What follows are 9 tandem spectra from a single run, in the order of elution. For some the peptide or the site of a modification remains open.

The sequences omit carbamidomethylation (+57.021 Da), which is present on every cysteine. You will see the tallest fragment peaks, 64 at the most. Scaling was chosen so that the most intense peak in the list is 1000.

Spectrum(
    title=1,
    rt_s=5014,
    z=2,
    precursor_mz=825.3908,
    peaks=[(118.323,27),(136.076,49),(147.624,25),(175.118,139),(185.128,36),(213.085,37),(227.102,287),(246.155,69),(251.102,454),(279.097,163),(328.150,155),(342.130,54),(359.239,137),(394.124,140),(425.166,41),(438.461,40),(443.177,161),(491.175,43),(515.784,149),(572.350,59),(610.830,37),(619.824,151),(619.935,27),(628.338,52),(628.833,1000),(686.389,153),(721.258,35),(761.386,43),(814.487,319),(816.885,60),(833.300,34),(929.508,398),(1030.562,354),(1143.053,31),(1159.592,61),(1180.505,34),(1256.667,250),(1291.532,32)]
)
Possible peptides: {"DYDPETN[Deamidated]KNNVLAR": 0.98}
Precursor mass error: -1.4 ppm | Bonds covered: 11 of 13 | Order not shown by the fragments: D1-Y2, N10-V11
Assignments: 175.118 (y1), 246.155 (y2), 359.239 (y3), 572.350 (y5), 686.389 (y6), 814.487 (y7), 929.508 (y8), 1030.562 (y9), 515.784 (y9^2), 1256.667 (y11), 628.833 (y11^2), 279.097 (b2), 394.124 (b3), 491.175 (b4), 1291.532 (b11), 619.824 (y11-H2O^2), 251.102 (a2), 816.885 (p-NH3^2), 185.128 (internal-LA), 213.085 (internal-DP), 227.102 (internal-PE), 328.150 (internal-PET), 342.130 (internal-DPE), 443.177 (internal-DPET), 136.076 (imm. Y)

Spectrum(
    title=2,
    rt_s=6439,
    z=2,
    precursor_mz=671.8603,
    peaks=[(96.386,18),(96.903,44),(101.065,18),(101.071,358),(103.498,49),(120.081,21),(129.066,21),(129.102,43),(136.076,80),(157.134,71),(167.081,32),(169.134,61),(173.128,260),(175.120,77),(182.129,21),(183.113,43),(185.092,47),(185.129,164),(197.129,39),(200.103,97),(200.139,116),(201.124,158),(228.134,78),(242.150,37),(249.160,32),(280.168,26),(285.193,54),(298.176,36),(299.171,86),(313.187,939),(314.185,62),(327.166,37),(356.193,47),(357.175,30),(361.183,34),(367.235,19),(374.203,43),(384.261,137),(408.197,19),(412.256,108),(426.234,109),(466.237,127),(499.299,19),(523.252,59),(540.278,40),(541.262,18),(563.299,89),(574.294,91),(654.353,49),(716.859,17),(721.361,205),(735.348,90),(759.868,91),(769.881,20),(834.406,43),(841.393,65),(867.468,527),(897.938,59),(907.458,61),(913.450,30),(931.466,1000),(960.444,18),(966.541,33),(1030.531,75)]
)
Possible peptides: unassigned

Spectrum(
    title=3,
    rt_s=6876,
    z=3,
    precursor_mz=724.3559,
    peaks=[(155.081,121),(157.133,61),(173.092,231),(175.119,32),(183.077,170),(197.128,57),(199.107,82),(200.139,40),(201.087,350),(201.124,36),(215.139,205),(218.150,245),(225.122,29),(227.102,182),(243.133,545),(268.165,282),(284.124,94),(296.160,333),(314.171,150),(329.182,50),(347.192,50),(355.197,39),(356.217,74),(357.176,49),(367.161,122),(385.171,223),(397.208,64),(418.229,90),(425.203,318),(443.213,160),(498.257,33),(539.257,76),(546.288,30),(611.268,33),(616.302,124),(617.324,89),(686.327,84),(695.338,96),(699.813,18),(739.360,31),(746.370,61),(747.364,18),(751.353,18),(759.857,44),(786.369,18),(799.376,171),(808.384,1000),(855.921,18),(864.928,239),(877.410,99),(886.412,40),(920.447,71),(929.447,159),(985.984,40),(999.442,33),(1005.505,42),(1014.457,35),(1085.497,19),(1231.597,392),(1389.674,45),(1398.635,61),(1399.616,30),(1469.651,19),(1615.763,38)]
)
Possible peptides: no reliable match

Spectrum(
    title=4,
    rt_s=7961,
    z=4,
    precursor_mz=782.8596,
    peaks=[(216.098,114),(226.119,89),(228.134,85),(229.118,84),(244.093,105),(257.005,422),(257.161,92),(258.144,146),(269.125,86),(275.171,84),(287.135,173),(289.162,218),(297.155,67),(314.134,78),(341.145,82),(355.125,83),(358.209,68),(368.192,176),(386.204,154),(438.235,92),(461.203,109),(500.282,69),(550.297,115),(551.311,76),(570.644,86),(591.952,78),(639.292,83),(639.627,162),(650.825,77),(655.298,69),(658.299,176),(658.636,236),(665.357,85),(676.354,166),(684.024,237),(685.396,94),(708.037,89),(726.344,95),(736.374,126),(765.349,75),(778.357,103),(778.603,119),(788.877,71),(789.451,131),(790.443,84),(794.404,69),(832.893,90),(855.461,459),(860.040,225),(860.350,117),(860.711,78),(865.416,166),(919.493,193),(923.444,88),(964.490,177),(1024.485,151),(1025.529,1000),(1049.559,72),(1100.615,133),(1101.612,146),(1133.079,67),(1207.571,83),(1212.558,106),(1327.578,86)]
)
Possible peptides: {"RIWYGIATSHDFESHDGMTEENLYQK selected as M+1": 0.99}
Bonds covered: 14 of 25 | Order not shown by the fragments: R1-G5, A7-D11, F12-E13, S14-H15, Q25-K26
Assignments: 275.171 (y2), 438.235 (y3), 551.311 (y4), 665.357 (y5), 794.404 (y6), 923.444 (y7), 1024.485 (y8), 1212.558 (y10), 1327.578 (y11), 676.354 (b5), 789.451 (b6), 650.825 (b11^2), 788.877 (b13^2), 639.292 (b16^3), 658.299 (b17^3), 257.161 (y2-H2O), 258.144 (y2-NH3), 655.298 (y11-H2O^2), 778.357 (p-NH3^4), 639.627 (b16^3 13C), 658.636 (b17^3 13C), 778.603 (p-NH3^4 13C)

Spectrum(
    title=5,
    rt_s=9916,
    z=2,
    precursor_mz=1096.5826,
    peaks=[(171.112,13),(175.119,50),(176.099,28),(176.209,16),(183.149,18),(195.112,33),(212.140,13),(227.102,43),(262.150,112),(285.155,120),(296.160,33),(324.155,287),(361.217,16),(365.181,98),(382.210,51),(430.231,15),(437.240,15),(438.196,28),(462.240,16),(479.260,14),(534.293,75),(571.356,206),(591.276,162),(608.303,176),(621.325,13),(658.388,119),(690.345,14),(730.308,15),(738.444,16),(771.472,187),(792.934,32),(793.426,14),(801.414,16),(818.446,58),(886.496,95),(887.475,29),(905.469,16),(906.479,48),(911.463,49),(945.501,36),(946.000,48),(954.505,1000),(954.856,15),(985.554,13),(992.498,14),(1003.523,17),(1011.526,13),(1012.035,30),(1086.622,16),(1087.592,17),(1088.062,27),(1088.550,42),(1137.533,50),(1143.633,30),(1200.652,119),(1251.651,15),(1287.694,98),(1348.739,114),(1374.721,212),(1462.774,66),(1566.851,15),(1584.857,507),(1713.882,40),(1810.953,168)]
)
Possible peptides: no peptide assigned

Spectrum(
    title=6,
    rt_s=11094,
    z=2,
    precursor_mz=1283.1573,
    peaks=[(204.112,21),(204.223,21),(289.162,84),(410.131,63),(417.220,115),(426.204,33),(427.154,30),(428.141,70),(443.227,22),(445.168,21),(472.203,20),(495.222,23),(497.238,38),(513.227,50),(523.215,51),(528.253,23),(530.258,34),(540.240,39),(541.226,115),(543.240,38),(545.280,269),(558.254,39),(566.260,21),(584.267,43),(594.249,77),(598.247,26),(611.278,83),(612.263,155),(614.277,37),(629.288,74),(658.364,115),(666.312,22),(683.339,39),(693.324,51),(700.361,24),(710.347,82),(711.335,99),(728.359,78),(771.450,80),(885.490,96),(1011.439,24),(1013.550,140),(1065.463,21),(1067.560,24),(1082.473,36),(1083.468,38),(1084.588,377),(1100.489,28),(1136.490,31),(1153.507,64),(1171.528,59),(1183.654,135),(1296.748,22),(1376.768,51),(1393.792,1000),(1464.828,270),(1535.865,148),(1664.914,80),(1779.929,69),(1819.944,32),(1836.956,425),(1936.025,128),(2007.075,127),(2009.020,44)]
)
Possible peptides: {"NN[Deamidated]GTGIAVGDEAAPLIANNLIQQNR selected as M+1": 0.90}
Bonds covered: 17 of 24 | Order not shown by the fragments: N1-G5, I16-N18, N24-R25
Assignments: 289.162 (y2), 417.220 (y3), 545.280 (y4), 658.364 (y5), 771.450 (y6), 885.490 (y7), 1183.654 (y10), 1296.748 (y11), 1393.792 (y12), 1464.828 (y13), 1535.865 (y14), 1664.914 (y15), 1779.929 (y16), 1836.956 (y17), 1936.025 (y18), 2007.075 (y19), 445.168 (b5), 558.254 (b6), 629.288 (b7), 728.359 (b8), 1100.489 (b12), 1171.528 (b13), 528.253 (y4-NH3), 1376.768 (y12-NH3), 1819.944 (y17-NH3), 427.154 (b5-H2O), 428.141 (b5-NH3), 540.240 (b6-H2O), 541.226 (b6-NH3), 611.278 (b7-H2O), 612.263 (b7-NH3), 710.347 (b8-H2O), 711.335 (b8-NH3), 1011.439 (b11-H2O), 1082.473 (b12-H2O), 1083.468 (b12-NH3), 1153.507 (b13-H2O), 530.258 (a6), 700.361 (a8)

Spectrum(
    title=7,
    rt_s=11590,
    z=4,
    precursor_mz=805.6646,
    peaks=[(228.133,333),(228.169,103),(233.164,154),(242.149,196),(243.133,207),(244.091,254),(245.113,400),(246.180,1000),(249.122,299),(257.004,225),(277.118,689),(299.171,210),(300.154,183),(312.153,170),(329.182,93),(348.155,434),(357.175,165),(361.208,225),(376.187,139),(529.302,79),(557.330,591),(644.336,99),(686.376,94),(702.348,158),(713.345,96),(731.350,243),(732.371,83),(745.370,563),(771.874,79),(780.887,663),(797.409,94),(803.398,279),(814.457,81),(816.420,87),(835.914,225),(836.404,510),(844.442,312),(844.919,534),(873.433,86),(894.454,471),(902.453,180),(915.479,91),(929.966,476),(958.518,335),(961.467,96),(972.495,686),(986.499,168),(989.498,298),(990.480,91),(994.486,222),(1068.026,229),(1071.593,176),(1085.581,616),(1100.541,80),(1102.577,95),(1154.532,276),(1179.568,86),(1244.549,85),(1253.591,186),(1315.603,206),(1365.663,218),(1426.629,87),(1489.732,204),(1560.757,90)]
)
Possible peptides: {"VKSESGE[Methyl]IAGIFEAVQASDTDLGSKEPVDVK": 0.40, "VKSE[Methyl]SGEIAGIFEAVQASDTDLGSKEPVDVK": 0.40, "VK[Methyl]SESGEIAGIFEAVQASDTDLGSKEPVDVK": 0.05}
The site of the modification is ambiguous.
Assignments (first sequence): 246.180 (y2), 361.208 (y3), 557.330 (y5), 686.376 (y6), 814.457 (y7), 958.518 (y9), 1071.593 (y10), 644.336 (y12^2), 1489.732 (y14), 745.370 (y14^2), 1560.757 (y15), 780.887 (y15^2), 844.919 (y16^2), 894.454 (y17^2), 929.966 (y18^2), 994.486 (y19^2), 1068.026 (y20^2), 228.169 (b2), 731.350 (b7), 844.442 (b8), 915.479 (b9), 972.495 (b10), 1085.581 (b11), 771.874 (y15-H2O^2), 835.914 (y16-H2O^2), 836.404 (y16-NH3^2), 713.345 (b7-H2O), 357.175 (b7-H2O^2), 228.133 (internal-VQ), 242.149 (internal-IAG), 249.122 (internal-FE-CO), 277.118 (internal-FE), 299.171 (internal-AVQ), 300.154 (internal-EAV), 312.153 (internal-PVD), 348.155 (internal-FEA)

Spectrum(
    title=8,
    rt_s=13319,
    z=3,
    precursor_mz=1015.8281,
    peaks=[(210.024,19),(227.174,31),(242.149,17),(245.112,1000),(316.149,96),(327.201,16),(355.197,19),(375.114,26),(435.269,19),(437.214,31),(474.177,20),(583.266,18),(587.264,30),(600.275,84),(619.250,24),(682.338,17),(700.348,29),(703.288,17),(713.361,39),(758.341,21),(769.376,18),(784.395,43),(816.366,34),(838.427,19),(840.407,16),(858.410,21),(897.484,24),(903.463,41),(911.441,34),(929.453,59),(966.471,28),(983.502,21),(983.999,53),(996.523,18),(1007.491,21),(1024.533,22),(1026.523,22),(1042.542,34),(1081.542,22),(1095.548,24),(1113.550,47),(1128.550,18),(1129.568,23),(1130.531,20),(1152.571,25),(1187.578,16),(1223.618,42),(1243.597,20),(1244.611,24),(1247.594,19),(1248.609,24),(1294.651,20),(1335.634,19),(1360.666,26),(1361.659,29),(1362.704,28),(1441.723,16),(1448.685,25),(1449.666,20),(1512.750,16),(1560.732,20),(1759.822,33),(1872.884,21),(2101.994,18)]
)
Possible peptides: {"LISDGDVSAAISCAFAGTNIHALM[Oxidation]GIGAAPE": 0.85}
Precursor mass error: +1.4 ppm | Bonds covered: 8 of 30 | Order not shown by the fragments: S3-V7, S8-A9, C13-A28, P30-E31
Assignments: 245.112 (y2), 316.149 (y3), 227.174 (b2), 700.348 (b7), 858.410 (b9), 929.453 (b10), 1042.542 (b11), 1129.568 (b12), 583.266 (b6-H2O), 682.338 (b7-H2O), 769.376 (b8-H2O), 840.407 (b9-H2O), 911.441 (b10-H2O), 1024.533 (b11-H2O), 1560.732 (b16-H2O), 242.149 (internal-IGA), 375.114 (internal-SDGD), 435.269 (internal-IHAL)

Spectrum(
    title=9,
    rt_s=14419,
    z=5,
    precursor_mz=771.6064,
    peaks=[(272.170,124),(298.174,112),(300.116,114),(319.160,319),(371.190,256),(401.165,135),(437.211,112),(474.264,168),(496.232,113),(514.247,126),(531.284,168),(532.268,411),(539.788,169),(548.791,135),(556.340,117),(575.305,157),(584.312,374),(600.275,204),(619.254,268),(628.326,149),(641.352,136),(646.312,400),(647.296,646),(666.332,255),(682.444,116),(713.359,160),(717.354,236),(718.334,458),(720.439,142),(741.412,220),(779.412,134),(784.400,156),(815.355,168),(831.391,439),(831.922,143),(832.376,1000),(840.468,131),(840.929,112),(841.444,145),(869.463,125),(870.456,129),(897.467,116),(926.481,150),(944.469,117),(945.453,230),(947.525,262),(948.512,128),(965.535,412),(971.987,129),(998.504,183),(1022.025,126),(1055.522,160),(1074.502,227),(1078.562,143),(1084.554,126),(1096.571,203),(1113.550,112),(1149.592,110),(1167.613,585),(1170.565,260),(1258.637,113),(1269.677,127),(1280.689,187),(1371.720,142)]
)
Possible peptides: {"VGILHSLSGTMAISETTLVDAEKLAIQEINANGGVN[Deamidated]GK selected as M+2": 0.65, "VGILHSLSGTMAISETTLVDAEKLAIQEINAN[Deamidated]GGVNGK selected as M+2": 0.25}
Assignments (first sequence): 319.160 (y3), 532.268 (y6), 646.312 (y7), 717.354 (y8), 831.391 (y9), 944.469 (y10), 720.439 (b7), 965.535 (b10), 1096.571 (b11), 548.791 (b11^2), 1167.613 (b12), 584.312 (b12^2), 1280.689 (b13), 1113.550 (b22^2), 1269.677 (b25^2), 1055.522 (y11-H2O), 869.463 (y17-H2O^2), 947.525 (b10-H2O), 474.264 (b10-H2O^2), 1078.562 (b11-H2O), 539.788 (b11-H2O^2), 1149.592 (b12-H2O), 575.305 (b12-H2O^2), 840.929 (b17-H2O^2), 897.467 (b18-H2O^2), 371.190 (internal-IQE)

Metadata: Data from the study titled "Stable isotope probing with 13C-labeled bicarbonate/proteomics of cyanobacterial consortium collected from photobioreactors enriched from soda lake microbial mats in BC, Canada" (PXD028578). Sample origin: Phormidium sp. OSCR. Cell pellets lysed in SDT buffer with bead beating and heating; FASP tryptic digestion; nanoLC on 50 cm PepMap C18 column, 260 min gradient, Q Exactive Plus Orbitrap; 13C/12C of peptides by Calis-p. Experimental condition: material: cell pellet; treatment: 13C-bicarbonate (2% 13C); setting: stirred photobioreactor, 16:8 h light:dark. Proteolysis was carried out with trypsin. The spectra were recorded with HCD fragmentation.